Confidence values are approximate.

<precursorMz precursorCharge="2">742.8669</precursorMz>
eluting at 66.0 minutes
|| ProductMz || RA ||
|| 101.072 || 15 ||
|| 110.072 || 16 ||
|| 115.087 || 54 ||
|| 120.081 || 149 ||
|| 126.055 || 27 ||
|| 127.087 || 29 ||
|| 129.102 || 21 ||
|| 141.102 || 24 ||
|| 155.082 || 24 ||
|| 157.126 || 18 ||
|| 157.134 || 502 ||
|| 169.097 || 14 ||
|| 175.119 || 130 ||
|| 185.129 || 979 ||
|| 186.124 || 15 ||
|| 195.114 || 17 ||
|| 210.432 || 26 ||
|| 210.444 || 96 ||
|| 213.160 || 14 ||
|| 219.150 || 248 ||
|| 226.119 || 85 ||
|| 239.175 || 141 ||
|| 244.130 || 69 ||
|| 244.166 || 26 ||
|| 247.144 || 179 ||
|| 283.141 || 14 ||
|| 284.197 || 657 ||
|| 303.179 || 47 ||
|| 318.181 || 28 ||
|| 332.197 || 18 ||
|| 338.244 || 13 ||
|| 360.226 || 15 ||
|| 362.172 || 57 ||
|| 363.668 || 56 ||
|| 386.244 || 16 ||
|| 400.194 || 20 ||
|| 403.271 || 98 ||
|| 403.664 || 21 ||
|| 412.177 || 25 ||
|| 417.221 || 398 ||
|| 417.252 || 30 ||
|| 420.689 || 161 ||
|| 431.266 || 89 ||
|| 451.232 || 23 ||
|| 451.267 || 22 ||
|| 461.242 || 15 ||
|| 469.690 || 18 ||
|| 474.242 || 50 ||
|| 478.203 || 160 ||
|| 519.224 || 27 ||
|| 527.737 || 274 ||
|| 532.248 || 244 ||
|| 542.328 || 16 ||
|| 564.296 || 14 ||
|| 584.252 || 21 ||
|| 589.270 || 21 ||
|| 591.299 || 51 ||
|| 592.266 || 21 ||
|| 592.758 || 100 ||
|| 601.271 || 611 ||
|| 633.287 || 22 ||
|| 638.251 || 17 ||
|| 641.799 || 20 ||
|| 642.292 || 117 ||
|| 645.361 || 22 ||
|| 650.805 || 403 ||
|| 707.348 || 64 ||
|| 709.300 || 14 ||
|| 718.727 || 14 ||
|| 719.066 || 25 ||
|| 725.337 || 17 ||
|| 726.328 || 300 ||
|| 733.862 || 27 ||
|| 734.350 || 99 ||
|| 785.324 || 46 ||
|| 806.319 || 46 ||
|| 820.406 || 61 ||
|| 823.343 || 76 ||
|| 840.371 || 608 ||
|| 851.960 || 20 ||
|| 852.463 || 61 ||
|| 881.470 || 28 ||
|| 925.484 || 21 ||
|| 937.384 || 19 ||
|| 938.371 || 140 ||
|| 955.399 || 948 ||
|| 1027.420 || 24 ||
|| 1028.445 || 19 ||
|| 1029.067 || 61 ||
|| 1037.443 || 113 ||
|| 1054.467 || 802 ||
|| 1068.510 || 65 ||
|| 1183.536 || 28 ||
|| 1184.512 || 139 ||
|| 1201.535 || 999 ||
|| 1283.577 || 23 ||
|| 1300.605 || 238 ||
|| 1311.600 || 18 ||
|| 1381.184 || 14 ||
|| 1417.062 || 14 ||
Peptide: ALVFVDNHDNQRG, 99%
Modified residues: none
Elemental formula: C63H97N21O21
Precursor mass error: +1.7 ppm
Neutral mass: 1483.719 Da
Order not fixed by the main ion series: N10-G13
Matched peaks: {"y4": 474.242, "y5 +D": 589.270, "y6 +H": 726.328, "y6²⁺": 363.668, "y7 +N": 840.371, "y7²⁺": 420.689, "y8 +D": 955.399, "y8²⁺": 478.203, "y9 +V": 1054.467, "y9²⁺": 527.737, "y10 +F": 1201.535, "y10²⁺": 601.271, "y11 +V": 1300.605, "y11²⁺": 650.805, "y12²⁺ +L": 707.348, "b2 +AL": 185.129, "b3 +V": 284.197, "b4 +F": 431.266, "b6 +VD": 645.361, "y6-NH3": 709.300, "y7-NH3": 823.343, "y7-NH3²⁺": 412.177, "y8-H2O": 937.384, "y8-NH3": 938.371, "y8-NH3²⁺": 469.690, "y9-NH3": 1037.443, "y9-NH3²⁺": 519.224, "y10-NH3": 1184.512, "y10-H2O²⁺": 592.266, "y10-NH3²⁺": 592.758, "y11-NH3": 1283.577, "y11-H2O²⁺": 641.799, "y11-NH3²⁺": 642.292, "a2": 157.134, "a4": 403.271, "p-H2O²⁺": 733.862, "p-NH3²⁺": 734.350, "int LV": 213.160, "int VF-CO": 219.150, "int VF": 247.144, "int LVF": 360.226, "int FVD": 362.172, "int VFVD": 461.242, "immonium Q": 101.072, "immonium H": 110.072, "immonium F": 120.081}

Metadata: The sample was taken from Homo sapiens. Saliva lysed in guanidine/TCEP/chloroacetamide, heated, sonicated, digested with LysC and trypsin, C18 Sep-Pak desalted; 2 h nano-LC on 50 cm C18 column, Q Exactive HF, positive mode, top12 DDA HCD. Sample details: material: stimulated saliva; extract: LysC and trypsin digest; method: nano-LC C18 reversed phase, Q Exactive HF, top12 DDA HCD. Fragmentation was carried out by HCD.